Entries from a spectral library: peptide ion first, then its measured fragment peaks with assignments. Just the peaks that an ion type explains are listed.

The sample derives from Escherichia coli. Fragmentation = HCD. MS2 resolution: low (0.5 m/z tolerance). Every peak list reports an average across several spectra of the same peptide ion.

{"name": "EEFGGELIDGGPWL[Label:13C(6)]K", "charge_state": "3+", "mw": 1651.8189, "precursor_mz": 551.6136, "msms": [[231.18,7,"a2"],[388.22,9,"b3-H2O"],[445.24,13,"b4-H2O"],[452.30,7,"y3"],[502.23,16,"b5-H2O"],[520.30,10,"b5"],[549.45,15,"y4"],[606.40,11,"y5"],[615.43,18,"y12-H2O^2+"],[631.33,19,"b6-H2O"],[649.27,20,"b6"],[663.43,40,"y6"],[664.39,16,"y6 13C"],[734.41,5,"a7"],[778.46,100,"y7"],[779.43,35,"y7 13C"],[891.58,21,"y8"],[892.52,8,"y8 13C"]]}
P(correct): 0.99

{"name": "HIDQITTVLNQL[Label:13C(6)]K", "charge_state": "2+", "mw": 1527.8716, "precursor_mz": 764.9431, "msms": [[223.19,100,"a2"],[509.28,6,"y9-H2O^2+"],[821.49,14,"y7"],[908.48,21,"b8"],[909.52,11,"b8 13C"],[1021.61,13,"b9"],[1035.65,13,"y9"],[1163.74,12,"y10"],[1245.69,28,"b11-H2O"],[1278.77,54,"y11"],[1279.76,36,"y11 13C"]]}
P(correct): 0.99